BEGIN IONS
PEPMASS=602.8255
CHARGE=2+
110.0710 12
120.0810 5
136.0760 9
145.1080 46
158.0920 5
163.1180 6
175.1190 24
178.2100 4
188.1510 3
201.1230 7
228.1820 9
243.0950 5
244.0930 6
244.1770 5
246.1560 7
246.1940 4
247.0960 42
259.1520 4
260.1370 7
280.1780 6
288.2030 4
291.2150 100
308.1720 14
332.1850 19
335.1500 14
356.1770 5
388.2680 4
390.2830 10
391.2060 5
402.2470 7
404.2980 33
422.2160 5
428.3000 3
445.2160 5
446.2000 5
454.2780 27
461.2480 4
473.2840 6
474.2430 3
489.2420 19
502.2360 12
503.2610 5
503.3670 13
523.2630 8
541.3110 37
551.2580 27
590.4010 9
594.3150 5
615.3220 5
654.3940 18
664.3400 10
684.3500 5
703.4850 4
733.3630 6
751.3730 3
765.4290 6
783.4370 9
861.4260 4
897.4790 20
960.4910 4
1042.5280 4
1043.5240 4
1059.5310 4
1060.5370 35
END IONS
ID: [iTRAQ4plex]-YNELSYK[iTRAQ4plex]
P(correct): 99%
Theoretical neutral mass: 1203.6379 Da | Bonds covered: 6 of 6 | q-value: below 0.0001 | Order not shown by the fragments: none
Assignments:
m/z 136.0760: imm Y
m/z 145.1080: cleaved tag
m/z 201.1230: LS internal
m/z 244.0930: NE internal
m/z 280.1780: a1
m/z 291.2150: y1
m/z 308.1720: b1
m/z 422.2160: b2
m/z 454.2780: y2
m/z 523.2630: a3
m/z 541.3110: y3
m/z 551.2580: b3
m/z 594.3150: precursor-NH3^2
m/z 654.3940: y4
m/z 664.3400: b4
m/z 733.3630: b5-H2O
m/z 751.3730: b5
m/z 765.4290: y5-H2O
m/z 783.4370: y5
m/z 897.4790: y6

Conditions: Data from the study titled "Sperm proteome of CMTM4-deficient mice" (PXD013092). The sample was obtained from Mus musculus. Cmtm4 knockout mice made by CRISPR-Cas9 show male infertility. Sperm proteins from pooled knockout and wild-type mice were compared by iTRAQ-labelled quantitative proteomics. Conditions of this sample: material: sperm; itraq mix: Cmtm4 knockout and wild type. Peptides were generated by digestion with trypsin. Data were collected on Q Exactive.